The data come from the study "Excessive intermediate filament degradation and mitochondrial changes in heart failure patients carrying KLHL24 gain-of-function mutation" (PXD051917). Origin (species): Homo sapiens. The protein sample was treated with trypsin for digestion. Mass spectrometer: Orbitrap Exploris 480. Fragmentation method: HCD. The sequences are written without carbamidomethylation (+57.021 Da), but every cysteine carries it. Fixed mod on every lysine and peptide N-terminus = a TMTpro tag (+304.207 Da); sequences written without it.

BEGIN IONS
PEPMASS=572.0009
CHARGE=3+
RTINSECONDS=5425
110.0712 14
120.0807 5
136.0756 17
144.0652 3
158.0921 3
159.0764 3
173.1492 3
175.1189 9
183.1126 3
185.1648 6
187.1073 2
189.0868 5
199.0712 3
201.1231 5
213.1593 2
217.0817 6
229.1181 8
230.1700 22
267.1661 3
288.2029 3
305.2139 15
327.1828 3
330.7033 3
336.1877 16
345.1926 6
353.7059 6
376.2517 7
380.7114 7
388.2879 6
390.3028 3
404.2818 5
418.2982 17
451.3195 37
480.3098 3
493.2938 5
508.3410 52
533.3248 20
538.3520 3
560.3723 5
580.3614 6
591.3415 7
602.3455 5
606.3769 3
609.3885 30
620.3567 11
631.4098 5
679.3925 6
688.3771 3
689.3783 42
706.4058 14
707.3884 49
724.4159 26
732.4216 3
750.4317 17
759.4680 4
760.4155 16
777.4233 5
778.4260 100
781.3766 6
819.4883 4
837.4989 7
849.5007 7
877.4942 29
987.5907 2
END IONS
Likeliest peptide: LDSSAVLDTGK (confidence 0.99)
Modified residues: only the fixed ones; Molecular formula: C62[13C]14H130N14[15N]4O25; Calculated monoisotopic mass: 1712.9806 Da; Precursor error: +0.2 ppm; Intensity explained: 74%; Backbone bonds with an ion: 10 of 10; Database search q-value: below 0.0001; From protein: Leucine-rich PPR motif-containing protein, mitochondrial (LRPPRC, P42704); Protein positions: 740-750; Taxon: Homo sapiens; Observed mass: 1712.981 Da; Residues whose order the peaks leave open: none
Ions assigned: 159.0764 int(SA), 185.1648 int(VL-CO), 189.0868 int(DT-CO), 199.0712 int(DT-H2O), 201.1231 int(LD-CO), 213.1593 int(VL), 217.0817 int(DT), 229.1181 int(LD), 305.2139 cleaved tag, 353.7059 y4-H2O^2, 390.3028 a1, 418.2982 b1, 451.3195 y1, 508.3410 y2, 533.3248 b2, 591.3415 y9^2, 602.3455 b3-H2O, 609.3885 y3, 620.3567 b3, 679.3925 a4, 689.3783 b4-H2O, 706.4058 y4-H2O, 707.3884 b4, 724.4159 y4, 750.4317 a5, 760.4155 b5-H2O, 778.4260 b5, 819.4883 y5-H2O, 837.4989 y5, 849.5007 a6, 877.4942 b6